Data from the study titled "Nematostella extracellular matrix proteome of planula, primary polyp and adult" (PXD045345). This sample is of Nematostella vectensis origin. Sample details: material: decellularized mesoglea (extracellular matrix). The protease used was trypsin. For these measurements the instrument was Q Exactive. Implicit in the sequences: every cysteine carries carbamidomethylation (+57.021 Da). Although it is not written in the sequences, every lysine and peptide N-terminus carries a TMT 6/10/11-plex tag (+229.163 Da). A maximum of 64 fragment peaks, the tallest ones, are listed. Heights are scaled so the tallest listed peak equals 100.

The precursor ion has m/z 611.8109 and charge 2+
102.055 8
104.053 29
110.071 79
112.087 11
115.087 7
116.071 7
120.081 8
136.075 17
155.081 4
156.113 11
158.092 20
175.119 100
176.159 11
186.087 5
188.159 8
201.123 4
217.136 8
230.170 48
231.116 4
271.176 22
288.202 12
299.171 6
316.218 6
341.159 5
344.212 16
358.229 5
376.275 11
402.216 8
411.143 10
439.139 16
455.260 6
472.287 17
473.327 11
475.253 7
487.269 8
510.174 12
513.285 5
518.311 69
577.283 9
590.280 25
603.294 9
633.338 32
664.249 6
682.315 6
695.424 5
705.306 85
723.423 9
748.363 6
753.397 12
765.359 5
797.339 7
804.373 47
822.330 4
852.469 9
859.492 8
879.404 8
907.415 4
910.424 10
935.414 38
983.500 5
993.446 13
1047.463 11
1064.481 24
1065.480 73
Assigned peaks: Imm-M (104.053), Imm-R-NH3 (112.087), y1-NH3 (158.092), y1 (175.119), intact tag (230.170), int. VM (231.116), y2-NH3 (271.176), y2 (288.202), a1 (316.218), b1 (344.212), y3-NH3 (402.216), b2 (475.253), y4 (518.311), b3 (590.280), prec-NH3^2 (603.294), y5 (633.338), b4 (705.306), y6 (748.363), b5 (804.373), y7 (879.404), a6 (907.415), b6 (935.414)
What it could be:
* NMDDVMLR, 0.99
Formula: C47[13C]4H88N13[15N]O16S2
Precursor error: +1.9 ppm
Share of listed intensity explained: 55%
Bond coverage: 7 of 7
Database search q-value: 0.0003
Protein: Nck-associated protein 1 homolog (napA, A7RU46)
Species: Nematostella vectensis
Residues the ladder does not order: none